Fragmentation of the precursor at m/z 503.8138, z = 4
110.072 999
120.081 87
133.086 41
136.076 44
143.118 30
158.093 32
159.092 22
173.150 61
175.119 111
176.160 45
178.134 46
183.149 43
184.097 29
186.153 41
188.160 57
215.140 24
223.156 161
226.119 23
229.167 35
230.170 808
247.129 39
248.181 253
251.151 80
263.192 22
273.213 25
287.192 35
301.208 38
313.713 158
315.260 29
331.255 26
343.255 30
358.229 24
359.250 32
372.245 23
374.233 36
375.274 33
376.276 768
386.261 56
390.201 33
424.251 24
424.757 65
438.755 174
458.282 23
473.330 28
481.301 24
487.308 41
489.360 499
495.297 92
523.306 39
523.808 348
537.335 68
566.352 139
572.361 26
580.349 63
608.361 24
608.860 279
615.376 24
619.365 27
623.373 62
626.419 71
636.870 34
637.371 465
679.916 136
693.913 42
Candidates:
1. (tmt)-C(cam)K(tmt)ELGIGGLHIK(tmt) (confidence 0.99)
PTMs: a TMT 6/10/11-plex tag on the N-terminus, carbamidomethylation on C1, a TMT 6/10/11-plex tag on K2 and a TMT 6/10/11-plex tag on K12 | Chemical formula: C82[13C]12H161N20[15N]3O22S | Precursor mass error: +2.0 ppm | Intensity explained: 71% | Backbone bonds with an ion: 11 of 11 | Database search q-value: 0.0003 | Order not fixed by the main ion series: none
Annotated peaks: imm. H at 110.07; int LH-CO at 223.16; intact tag at 230.17; int LH at 251.15; y3++ at 313.71; y1-NH3+ at 359.25; b2++ at 374.23; y1+ at 376.28; b1+ at 390.20; b3++ at 438.76; int K(tmt)E at 487.31; y2+ at 489.36; b4++ at 495.30; b5++ at 523.81; b6++ at 580.35; b7++ at 608.86; y3+ at 626.42; b8++ at 637.37; b9++ at 693.91

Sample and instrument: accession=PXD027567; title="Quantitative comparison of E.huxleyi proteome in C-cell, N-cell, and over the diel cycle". The sample was taken from Emiliania huxleyi. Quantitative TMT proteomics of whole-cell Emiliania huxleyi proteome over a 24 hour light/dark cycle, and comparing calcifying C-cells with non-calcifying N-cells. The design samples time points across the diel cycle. The digestion used trypsin. Precursors were fragmented using HCD; instrument: Q Exactive HF.